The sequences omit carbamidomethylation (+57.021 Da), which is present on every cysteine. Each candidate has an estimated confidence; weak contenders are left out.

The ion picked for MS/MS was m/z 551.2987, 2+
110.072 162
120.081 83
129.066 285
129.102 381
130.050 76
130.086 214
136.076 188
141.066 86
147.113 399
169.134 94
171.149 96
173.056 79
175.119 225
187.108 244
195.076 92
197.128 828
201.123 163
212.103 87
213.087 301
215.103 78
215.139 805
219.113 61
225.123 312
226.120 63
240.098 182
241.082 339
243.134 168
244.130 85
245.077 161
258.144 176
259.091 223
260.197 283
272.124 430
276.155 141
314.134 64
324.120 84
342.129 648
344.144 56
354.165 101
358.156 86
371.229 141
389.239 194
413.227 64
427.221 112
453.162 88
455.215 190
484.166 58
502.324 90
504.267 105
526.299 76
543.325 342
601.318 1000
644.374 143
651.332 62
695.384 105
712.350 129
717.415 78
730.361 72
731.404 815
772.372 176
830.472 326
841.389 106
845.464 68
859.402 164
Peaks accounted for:
175.119 y1 +R
543.325 y5
644.374 y6 +T
731.404 y7 +S
830.472 y8 +V
173.056 b2 +GD
272.124 b3 +V
526.299 y5-NH3
244.130 a3
Peptide call: GDVVSTPTGIR [confident]
Modified residues: none
Calculated monoisotopic mass: 1100.5826 Da
Measured neutral mass: 1100.583 Da
Stretches of unproven order: G1-D2, P7-I10

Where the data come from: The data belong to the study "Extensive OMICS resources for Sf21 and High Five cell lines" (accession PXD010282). Species in the dataset: Spodoptera frugiperda and Trichoplusia ni. Recorded for this sample: strain: Sf21; material: cells; extract: tryptic peptides, high pH reversed-phase prefractionated; method: MaxQuant Andromeda peak list, HCD FTMS. Proteins were cut into peptides with trypsin. Peaks come from MaxQuant's processed lists, in which most multiply charged fragments are given as 1+.